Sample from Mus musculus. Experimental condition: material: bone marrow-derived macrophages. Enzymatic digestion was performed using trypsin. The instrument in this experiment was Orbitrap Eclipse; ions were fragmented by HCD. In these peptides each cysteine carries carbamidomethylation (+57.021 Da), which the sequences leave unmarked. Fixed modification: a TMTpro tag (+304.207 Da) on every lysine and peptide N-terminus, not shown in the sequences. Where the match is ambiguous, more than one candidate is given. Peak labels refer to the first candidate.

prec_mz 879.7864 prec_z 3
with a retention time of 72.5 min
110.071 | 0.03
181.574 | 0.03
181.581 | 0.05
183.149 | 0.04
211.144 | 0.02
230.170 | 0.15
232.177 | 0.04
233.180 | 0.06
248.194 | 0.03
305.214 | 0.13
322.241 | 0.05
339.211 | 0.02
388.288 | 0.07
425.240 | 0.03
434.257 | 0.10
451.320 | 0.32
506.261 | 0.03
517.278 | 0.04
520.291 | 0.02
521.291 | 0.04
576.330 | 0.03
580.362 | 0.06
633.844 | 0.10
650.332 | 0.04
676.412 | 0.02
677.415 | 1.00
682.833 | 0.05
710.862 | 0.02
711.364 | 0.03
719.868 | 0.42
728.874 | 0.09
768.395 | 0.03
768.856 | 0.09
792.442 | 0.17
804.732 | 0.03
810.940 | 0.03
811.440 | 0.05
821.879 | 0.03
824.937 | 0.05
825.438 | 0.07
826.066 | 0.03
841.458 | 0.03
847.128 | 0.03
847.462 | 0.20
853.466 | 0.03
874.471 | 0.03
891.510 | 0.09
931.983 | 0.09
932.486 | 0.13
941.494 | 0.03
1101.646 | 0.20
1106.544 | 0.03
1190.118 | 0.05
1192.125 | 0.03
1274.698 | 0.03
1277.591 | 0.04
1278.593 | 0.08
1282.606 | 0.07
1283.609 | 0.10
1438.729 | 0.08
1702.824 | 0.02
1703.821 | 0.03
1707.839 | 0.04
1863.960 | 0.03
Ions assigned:
mz,ion
451.320,y1
580.362,y2
677.415,y3
339.211,y3(2+)
792.442,y4
891.510,y5
1101.646,y7
434.257,b1
521.291,b2
650.332,b3
682.833,b6(2+)
768.856,b8(2+)
576.330,b5-H3PO4(2+)
633.844,b6-H3PO4(2+)
1438.729,b8-H3PO4
719.868,b8-H3PO4(2+)
768.395,b9-H3PO4(2+)
824.937,b10-H3PO4(2+)
931.983,b12-H3PO4(2+)
847.128,p-H3PO4(3+)
183.149,PI-CO internal
211.144,PI internal
425.240,DPIV internal
305.214,whole tag
825.438,b10-H3PO4(2+) iso1
932.486,b12-H3PO4(2+) iso1
Candidate: ESEKS(+79.97)DGDPIVDPEK
How sure: 0.99
Chemical formula: C92[13C]21H185N20[15N]6O42P; Monoisotopic mass: 2636.3404 Da; Mass error: -1.1 ppm; Matched intensity: 66%; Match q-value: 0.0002; Measured neutral mass: 2636.337 Da